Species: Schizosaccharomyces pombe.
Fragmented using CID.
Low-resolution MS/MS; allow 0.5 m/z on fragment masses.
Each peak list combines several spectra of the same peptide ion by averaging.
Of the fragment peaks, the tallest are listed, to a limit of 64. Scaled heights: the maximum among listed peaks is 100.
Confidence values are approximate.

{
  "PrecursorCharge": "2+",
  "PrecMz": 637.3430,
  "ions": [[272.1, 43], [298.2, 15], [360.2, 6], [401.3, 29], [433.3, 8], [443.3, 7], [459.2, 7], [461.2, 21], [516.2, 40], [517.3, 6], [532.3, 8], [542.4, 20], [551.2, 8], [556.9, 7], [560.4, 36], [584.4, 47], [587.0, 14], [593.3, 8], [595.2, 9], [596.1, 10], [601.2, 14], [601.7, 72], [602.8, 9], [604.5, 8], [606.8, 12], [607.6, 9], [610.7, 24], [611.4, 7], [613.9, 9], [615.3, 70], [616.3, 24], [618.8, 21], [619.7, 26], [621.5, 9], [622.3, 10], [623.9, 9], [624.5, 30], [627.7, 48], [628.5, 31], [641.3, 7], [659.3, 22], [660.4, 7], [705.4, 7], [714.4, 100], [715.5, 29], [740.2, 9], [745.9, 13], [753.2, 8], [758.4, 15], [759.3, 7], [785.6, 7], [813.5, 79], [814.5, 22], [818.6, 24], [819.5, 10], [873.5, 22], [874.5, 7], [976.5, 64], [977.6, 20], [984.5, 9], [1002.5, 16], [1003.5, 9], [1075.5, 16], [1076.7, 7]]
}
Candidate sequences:
  TPVYVVVDEPR	near certain
PTMs: none | Molecular formula: C58H92N14O18 | Protein match: ATP-dependent zinc metalloprotease YME1 homolog (SPCC965.04c, O59824) | Species: Schizosaccharomyces pombe | Order not fixed by the main ion series: P10-R11
Labelled peaks:
272.1 → y2
401.3 → y3
516.2 → y4
615.3 → y5
714.4 → y6
813.5 → y7
976.5 → y8
1075.5 → y9
587.0 → y10 2+
298.2 → b3
461.2 → b4
560.4 → b5
659.3 → b6
758.4 → b7
873.5 → b8
1002.5 → b9
443.3 → b4-H2O
641.3 → b6-H2O
984.5 → b9-H2O
433.3 → a4
532.3 → a5
517.3 → y4 isotope
616.3 → y5 isotope
660.4 → b6 isotope
715.5 → y6 isotope
759.3 → b7 isotope
814.5 → y7 isotope
874.5 → b8 isotope
977.6 → y8 isotope
1003.5 → b9 isotope
1076.7 → y9 isotope